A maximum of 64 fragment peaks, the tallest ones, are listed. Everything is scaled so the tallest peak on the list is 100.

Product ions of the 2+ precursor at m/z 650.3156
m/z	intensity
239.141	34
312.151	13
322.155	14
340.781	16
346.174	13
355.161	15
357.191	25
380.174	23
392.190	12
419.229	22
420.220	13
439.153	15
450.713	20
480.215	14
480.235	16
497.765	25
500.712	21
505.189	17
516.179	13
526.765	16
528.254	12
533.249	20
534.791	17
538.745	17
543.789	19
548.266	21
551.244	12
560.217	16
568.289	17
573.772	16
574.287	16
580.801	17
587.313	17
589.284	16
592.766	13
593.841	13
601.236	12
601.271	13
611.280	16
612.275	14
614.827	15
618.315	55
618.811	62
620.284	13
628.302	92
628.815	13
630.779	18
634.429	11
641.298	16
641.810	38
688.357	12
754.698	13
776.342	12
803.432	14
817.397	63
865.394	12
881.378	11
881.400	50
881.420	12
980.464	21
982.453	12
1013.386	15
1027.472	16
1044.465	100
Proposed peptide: unidentified
Neutral mass: 1298.617 Da

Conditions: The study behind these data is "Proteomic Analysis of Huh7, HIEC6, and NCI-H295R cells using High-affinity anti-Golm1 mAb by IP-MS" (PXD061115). Taxonomy: Homo sapiens. Experimental condition: strain: HIEC-6; treatment: control IgG pull-down; extract: immunoprecipitation. Digest: trypsin. Acquisition was done on Bruker Daltonics timsTOF series.